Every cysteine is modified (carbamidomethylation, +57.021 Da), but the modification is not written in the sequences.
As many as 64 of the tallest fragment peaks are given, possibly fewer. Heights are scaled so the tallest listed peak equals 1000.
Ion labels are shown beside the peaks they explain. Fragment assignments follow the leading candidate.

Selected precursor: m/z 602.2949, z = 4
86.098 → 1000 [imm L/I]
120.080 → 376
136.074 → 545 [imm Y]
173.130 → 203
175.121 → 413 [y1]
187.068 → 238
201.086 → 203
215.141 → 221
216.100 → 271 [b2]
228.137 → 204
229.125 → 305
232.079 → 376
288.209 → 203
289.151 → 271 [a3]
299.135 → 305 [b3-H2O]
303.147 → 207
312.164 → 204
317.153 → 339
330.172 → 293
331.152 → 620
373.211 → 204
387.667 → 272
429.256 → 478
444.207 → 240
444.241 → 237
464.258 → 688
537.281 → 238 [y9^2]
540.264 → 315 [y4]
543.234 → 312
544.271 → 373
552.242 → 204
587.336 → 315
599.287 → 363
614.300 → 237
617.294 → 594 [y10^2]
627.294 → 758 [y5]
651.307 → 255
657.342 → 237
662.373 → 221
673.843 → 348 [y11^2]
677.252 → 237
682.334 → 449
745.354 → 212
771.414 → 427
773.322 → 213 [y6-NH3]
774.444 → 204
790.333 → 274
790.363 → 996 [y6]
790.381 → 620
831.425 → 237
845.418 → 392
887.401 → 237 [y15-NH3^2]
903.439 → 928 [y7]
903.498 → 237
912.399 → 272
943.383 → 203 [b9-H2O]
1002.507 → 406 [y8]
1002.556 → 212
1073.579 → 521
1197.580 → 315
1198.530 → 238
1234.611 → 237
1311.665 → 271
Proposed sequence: SQTLDAETDVLCAVLYSNHNR
Probability: 90%
Other candidates: -
Monoisotopic mass: 2405.1281 Da; Share of listed intensity explained: 37%; Bonds covered: 10 of 20; From protein: Nucleolus and neural progenitor protein (NEPRO, Q6NW34); Location: 55-75; Measured neutral mass: 2405.150 Da

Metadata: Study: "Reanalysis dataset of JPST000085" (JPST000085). The sample was obtained from Homo sapiens. Proteins were subjected to digestion with trypsin. The measurements were made on TripleTOF 5600.